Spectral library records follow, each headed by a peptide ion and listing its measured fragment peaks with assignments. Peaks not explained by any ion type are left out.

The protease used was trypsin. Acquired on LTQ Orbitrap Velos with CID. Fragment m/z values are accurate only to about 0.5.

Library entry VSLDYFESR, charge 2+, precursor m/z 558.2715
Masse 187.1, Int. 5.9 b2
Masse 262.1, Int. 7.2 y2
Masse 282.2, Int. 5.5 b3-H2O
Masse 391.2, Int. 8.0 y3
Masse 415.1, Int. 9.0 b4
Masse 465.4, Int. 15.7 y7^2+
Masse 538.3, Int. 25.5 y4
Masse 539.3, Int. 10.6 y4 iso1
Masse 549.1, Int. 100.0 prec-H2O^2+
Masse 578.3, Int. 4.9 b5
Masse 701.4, Int. 22.5 y5
Masse 702.3, Int. 10.0 y5 iso1
Masse 816.3, Int. 37.0 y6
Masse 817.4, Int. 12.5 y6 iso1
Masse 854.2, Int. 6.1 b7
Masse 929.5, Int. 36.4 y7
Masse 930.5, Int. 16.2 y7 iso1
Masse 1016.5, Int. 9.3 y8
Masse 1017.6, Int. 7.6 y8 iso1
P(correct): 99%

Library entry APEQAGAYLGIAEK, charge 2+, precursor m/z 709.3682
Masse 347.2, Int. 5.3 y3
Masse 479.3, Int. 4.0 b5-H2O
Masse 497.3, Int. 7.2 b5
Masse 517.2, Int. 8.4 y5
Masse 537.3, Int. 4.0 b6-NH3
Masse 625.3, Int. 4.8 b7
Masse 673.8, Int. 16.2 y13^2+
Masse 700.1, Int. 100.0 prec-H2O^2+
Masse 793.5, Int. 12.0 y7
Masse 794.5, Int. 3.5 y7 iso1
Masse 864.5, Int. 8.0 y8
Masse 865.5, Int. 4.1 y8 iso1
Masse 901.4, Int. 3.6 b9
Masse 921.5, Int. 32.2 y9
Masse 922.5, Int. 11.6 y9 iso1
Masse 992.6, Int. 16.4 y10
Masse 993.8, Int. 6.0 y10 iso1
Masse 1071.6, Int. 4.5 b11
Masse 1072.7, Int. 3.5 b11 iso1
Masse 1120.7, Int. 4.7 y11
Masse 1271.7, Int. 4.4 b13
P(correct): 99%

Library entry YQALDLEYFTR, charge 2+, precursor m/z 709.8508
Masse 292.1, Int. 18.3 b2
Masse 363.1, Int. 26.3 b3
Masse 364.2, Int. 5.7 b3 iso1
Masse 423.3, Int. 9.2 y3
Masse 476.2, Int. 6.1 b4
Masse 586.3, Int. 21.8 y4
Masse 587.4, Int. 7.9 y4 iso1
Masse 591.3, Int. 14.1 b5
Masse 628.4, Int. 7.6 y10^2+
Masse 701.2, Int. 12.2 prec-H2O^2+
Masse 715.3, Int. 7.8 y5
Masse 828.6, Int. 16.7 y6
Masse 833.5, Int. 7.6 b7
Masse 943.5, Int. 51.2 y7
Masse 944.6, Int. 20.7 y7 iso1
Masse 996.6, Int. 7.5 b8
Masse 1056.7, Int. 34.3 y8
Masse 1057.6, Int. 12.3 y8 iso1
Masse 1127.6, Int. 100.0 y9
Masse 1128.6, Int. 39.3 y9 iso1
P(correct): 99%